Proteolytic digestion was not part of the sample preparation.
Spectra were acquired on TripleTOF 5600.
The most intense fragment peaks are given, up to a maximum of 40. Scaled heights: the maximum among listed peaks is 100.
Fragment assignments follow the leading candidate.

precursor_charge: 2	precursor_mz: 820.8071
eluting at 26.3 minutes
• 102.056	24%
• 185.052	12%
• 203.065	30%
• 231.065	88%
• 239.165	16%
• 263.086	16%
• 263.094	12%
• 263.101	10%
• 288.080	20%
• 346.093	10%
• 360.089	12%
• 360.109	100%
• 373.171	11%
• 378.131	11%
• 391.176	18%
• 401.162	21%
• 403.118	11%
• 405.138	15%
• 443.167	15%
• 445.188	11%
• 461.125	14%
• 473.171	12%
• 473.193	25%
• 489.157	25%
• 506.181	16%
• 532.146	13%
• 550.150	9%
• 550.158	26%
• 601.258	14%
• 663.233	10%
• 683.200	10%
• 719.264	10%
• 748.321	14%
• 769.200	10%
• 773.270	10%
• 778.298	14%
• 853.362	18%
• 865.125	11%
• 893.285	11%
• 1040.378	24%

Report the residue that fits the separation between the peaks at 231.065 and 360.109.
The separation is 129.044, consistent with glutamate (E) at residue mass 129.043.

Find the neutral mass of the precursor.
1639.600 Da, which is the difference m/z − 1.00728 multiplied by 2.

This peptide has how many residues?
14 residues.

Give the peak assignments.
263.09: y2, 550.16: y5, 893.29: y8, 1040.38: y9, 231.07: b2, 360.11: b3, 473.19: b4, 601.26: b5, 748.32: b6, 532.15: y5-H2O, 203.07: a2, 346.09: int DDD, 378.13: int FDD, 102.06: immonium E

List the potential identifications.
DDEIQFDDIGDDDE [99%]

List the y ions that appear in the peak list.
y2, y5, y8 and y9.

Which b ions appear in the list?
b2, b3, b4, b5 and b6.

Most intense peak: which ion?
m/z: 360.109 | Ion: b3 | Description: the first 3 residues (DDE), charge 1+